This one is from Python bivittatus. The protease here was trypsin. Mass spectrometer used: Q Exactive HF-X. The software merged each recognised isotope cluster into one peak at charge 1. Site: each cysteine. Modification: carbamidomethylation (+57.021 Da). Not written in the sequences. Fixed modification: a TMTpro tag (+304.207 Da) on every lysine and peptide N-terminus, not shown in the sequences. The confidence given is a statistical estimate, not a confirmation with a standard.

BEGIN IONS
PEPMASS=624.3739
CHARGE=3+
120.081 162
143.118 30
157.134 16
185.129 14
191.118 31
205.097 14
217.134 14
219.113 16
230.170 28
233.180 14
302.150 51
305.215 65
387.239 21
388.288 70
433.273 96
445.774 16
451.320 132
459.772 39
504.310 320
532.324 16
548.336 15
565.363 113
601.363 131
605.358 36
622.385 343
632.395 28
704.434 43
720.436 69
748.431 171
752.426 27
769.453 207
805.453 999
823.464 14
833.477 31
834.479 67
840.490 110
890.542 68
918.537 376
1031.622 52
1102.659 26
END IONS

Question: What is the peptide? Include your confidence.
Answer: {"QAPFGILAFGNK": "confident, 99%"}

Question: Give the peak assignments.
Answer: 805.453 is b_5 | 918.537 is b_6 | 622.385 is y_3 | 504.310 is b_2 | 769.453 is y_4 | 748.431 is b_4 | 120.081 is imm. F | 451.320 is y_1 | 601.363 is b_3 | 565.363 is y_2 | 840.490 is y_5 | 433.273 is b_1 | 720.436 is a_4 | 890.542 is a_6 | 305.215 is cleaved tag | 1031.622 is b_7 | 302.150 is PFG internal | 605.358 is y_3-NH3 | 191.118 is AF-CO internal | 752.426 is y_4-NH3 | 1102.659 is b_8 | 157.134 is LA-CO internal | 219.113 is AF internal | 548.336 is y_2-NH3 | 205.097 is FG internal | 823.464 is y_5-NH3 | 185.129 is LA internal

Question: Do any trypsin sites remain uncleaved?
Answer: Zero missed sites.

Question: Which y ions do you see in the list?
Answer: y1, y2, y3, y4 and y5.

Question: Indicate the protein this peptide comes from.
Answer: IgGFc-binding protein-like (LOC103058029, A0A9F5N504), residues 407 to 418.

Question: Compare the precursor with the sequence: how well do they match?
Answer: The computed m/z is 624.3727; the error is therefore +2.0 ppm.